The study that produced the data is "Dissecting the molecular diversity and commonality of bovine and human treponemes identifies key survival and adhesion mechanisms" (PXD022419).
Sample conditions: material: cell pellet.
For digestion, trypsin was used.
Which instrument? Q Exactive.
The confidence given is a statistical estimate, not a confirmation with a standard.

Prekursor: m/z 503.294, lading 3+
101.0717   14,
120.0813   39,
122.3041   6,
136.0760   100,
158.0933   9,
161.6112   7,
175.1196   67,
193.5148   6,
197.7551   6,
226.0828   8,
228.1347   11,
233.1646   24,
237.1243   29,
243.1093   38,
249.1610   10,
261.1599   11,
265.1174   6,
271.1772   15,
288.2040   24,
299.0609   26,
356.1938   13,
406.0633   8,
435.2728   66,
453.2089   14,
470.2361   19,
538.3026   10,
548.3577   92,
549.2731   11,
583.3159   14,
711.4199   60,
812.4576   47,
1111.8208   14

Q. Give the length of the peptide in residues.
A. It has 12 residues.

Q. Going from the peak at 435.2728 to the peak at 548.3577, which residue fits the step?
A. Delta = 113.0849; match: leucine or isoleucine (L/I) (residue mass 113.0841).

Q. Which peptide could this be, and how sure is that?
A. LNQNLLTYLFIR
Confidence: 99%
Runners-up: none close

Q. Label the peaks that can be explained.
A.
101.0717 imm. Q
120.0813 imm. F
136.0760 imm. Y
158.0933 y1-NH3
175.1196 y1
228.1347 b2
233.1646 internal LF-CO
237.1243 internal TY-CO
243.1093 internal NQ
261.1599 internal LF
265.1174 internal TY
271.1772 y2-NH3
288.2040 y2
356.1938 b3
435.2728 y3
453.2089 b4-NH3
470.2361 b4
548.3577 y4
583.3159 b5
711.4199 y5

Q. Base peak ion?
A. For m/z 136.0760, the assignment is imm. Y: the immonium ion of tyrosine.